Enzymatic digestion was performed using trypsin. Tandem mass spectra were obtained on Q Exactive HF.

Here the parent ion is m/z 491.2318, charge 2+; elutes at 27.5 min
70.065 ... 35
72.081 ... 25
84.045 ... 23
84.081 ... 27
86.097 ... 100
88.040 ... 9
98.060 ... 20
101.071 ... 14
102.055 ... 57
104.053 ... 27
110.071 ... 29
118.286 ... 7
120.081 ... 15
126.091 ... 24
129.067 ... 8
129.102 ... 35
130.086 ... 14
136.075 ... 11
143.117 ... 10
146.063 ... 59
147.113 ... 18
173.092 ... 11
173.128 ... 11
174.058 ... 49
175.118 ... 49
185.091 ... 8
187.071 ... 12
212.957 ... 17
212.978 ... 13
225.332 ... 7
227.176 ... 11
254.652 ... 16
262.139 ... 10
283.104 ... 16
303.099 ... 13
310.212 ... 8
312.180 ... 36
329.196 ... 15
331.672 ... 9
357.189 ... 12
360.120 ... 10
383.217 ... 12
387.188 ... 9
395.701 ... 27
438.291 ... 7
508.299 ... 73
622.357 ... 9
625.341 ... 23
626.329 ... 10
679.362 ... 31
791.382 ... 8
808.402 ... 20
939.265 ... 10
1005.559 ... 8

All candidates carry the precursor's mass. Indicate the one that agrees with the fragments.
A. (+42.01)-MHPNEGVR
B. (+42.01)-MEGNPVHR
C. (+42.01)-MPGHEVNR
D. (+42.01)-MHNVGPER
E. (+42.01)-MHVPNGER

(+42.01)-MEGNPVHR, option B.

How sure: very high
Peak labels: immonium P = 70.07, immonium V = 72.08, immonium E-H2O = 84.05, immonium E = 102.06, immonium M = 104.05, immonium H = 110.07, a1 = 146.06, b1 = 174.06, y1 = 175.12, internal EG = 187.07, y4²⁺ = 254.65, b2 = 303.10, y2 = 312.18, y6-NH3²⁺ = 331.67, b3 = 360.12, y7-H2O²⁺ = 395.70, y4 = 508.30, y6 = 679.36, y7-NH3 = 791.38, y7 = 808.40